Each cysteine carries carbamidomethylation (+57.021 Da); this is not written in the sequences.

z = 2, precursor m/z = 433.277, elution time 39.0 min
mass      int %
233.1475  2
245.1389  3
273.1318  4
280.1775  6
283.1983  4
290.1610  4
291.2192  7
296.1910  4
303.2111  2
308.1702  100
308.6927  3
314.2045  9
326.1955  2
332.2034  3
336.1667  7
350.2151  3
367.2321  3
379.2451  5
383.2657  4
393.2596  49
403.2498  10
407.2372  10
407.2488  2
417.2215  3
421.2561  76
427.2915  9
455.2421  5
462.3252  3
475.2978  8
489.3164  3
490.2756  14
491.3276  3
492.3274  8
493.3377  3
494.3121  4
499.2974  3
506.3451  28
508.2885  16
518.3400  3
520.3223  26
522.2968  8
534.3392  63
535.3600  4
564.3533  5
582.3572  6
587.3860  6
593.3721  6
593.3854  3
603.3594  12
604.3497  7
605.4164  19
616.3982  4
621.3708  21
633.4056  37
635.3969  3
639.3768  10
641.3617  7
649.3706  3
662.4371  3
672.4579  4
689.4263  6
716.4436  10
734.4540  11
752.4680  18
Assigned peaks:
  233.1475 y2
  308.1702 internal LGH
  314.2045 y3-H2O
  350.2151 internal HLV
  393.2596 a4
  403.2498 b4-H2O
  407.2372 internal GHLV
  421.2561 b4
  427.2915 y4-H2O
  506.3451 a5
  534.3392 b5
  564.3533 y5-H2O
  582.3572 y5
  621.3708 y6-H2O
  633.4056 b6
  639.3768 y6
  716.4436 b7-H2O
  734.4540 b7
  752.4680 y7
Top hit: LLGHLVTL 99%
Formula: C41H72N10O10 | Intensity explained: 65% | Backbone bonds with an ion: 7 of 7 | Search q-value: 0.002 | Protein match: Large ribosomal subunit protein bL25 (rplY, B8GZU9) | Species: Caulobacter vibrioides | Peptide ends: one end was not made by the enzyme | Stretches of unproven order: none

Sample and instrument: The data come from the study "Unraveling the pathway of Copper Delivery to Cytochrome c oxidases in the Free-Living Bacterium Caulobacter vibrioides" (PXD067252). The biological source of the sample is Caulobacter vibrioides NA1000. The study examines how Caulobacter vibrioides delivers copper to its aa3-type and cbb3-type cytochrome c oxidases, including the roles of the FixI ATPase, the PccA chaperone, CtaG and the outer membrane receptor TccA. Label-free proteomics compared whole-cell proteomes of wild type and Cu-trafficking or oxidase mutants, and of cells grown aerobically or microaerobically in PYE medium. Sample conditions: strain: NA1000; material: whole cells. Digestion protease: trypsin. Acquisition was done on timsTOF Pro.